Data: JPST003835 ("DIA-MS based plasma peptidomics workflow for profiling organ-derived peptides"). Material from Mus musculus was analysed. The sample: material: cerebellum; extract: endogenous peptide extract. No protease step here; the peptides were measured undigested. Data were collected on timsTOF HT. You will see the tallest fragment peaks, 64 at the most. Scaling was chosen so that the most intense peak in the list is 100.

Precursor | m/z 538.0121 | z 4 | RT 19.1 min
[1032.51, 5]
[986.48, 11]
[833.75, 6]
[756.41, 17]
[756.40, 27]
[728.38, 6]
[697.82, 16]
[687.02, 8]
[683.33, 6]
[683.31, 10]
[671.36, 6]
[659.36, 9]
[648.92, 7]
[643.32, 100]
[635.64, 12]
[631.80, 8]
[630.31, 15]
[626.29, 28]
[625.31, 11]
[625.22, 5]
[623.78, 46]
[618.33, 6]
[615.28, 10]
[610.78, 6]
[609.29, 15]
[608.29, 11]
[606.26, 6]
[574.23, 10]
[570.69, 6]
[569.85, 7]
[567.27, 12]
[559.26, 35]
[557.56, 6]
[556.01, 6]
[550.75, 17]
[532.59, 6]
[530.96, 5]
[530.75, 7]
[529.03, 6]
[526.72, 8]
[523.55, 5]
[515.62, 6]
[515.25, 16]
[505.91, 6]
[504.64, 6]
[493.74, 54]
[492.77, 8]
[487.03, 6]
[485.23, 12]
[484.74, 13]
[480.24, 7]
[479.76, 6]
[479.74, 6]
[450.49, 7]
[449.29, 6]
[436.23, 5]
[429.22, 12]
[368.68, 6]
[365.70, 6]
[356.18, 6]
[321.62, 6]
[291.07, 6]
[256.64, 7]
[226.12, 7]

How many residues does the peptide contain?
18 residues long.

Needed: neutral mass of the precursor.
The m/z less the proton mass (1.00728), all multiplied by 4, is 2148.019 Da.

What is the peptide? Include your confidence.
#1 RKPMSQEEMEFIQRGGPE (0.99)

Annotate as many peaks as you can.
356.18: b6-NH3++, 429.22: b7++, 484.74: b8-H2O++, 485.23: b8-NH3++, 493.74: b8++, 515.25: y5, 550.75: b9-NH3++, 559.26: b9++, 615.28: b10-NH3++, 623.78: b10++, 625.31: y6-H2O, 626.29: y6-NH3, 635.64: b16+++, 643.32: y6, 728.38: b6, 756.40: y7, 986.48: b8, 1032.51: y9

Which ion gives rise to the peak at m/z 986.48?
Assignment for m/z 986.48: b8, i.e. the first 8 residues (RKPMSQEE), charge 1+.

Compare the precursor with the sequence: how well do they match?
theoretical_mz=538.0096; error=+4.7 ppm.